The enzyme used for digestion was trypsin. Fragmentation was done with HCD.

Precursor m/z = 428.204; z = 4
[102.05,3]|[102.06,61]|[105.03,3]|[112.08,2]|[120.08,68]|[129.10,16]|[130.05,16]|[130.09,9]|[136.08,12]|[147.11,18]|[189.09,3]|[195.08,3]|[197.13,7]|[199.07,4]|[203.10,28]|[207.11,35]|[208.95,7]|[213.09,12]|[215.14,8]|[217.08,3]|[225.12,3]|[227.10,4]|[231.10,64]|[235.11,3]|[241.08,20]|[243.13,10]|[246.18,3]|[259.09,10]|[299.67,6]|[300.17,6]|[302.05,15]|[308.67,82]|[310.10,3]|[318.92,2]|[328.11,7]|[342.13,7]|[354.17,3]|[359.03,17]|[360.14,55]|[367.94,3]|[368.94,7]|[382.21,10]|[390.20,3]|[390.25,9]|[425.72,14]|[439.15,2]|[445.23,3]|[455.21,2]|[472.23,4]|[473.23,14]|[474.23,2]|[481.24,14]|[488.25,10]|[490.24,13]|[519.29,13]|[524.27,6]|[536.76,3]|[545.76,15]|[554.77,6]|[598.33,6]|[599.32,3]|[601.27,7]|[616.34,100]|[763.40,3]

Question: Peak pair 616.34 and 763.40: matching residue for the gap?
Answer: The spacing comes out at 147.06. That corresponds to phenylalanine (F), residue mass 147.07.

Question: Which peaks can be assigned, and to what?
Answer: Imm-E at 102.06, Imm-F at 120.08, y1-H2O at 129.10, y1-NH3 at 130.09, y1 at 147.11, internal-ES-CO at 189.09, internal-ES-H2O at 199.07, a2 at 203.10, internal-SF-CO at 207.11, b2-H2O at 213.09, internal-EL-CO at 215.14, internal-ES at 217.08, internal-EL-H2O at 225.12, internal-PE at 227.10, b2 at 231.10, internal-SF at 235.11, internal-EE-H2O at 241.08, internal-EL at 243.13, internal-EE at 259.09, y5-H2O^2+ at 299.67, y5^2+ at 308.67, b3-H2O at 342.13, b3 at 360.14, y6^2+ at 382.21, y3 at 390.25, y7^2+ at 425.72, a4 at 445.23, b4-H2O at 455.21, b4 at 473.23, y8-H2O^2+ at 481.24, y8^2+ at 490.24, y4 at 519.29, y9-H2O^2+ at 545.76, y9^2+ at 554.77, y5-H2O at 598.33, y5-NH3 at 599.32, y5 at 616.34, y6 at 763.40

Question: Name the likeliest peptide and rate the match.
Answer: TEELEEESFPERSK
P(correct): 99%

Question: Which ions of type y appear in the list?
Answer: y1, y3, y4, y5, y6, y7, y8 and y9.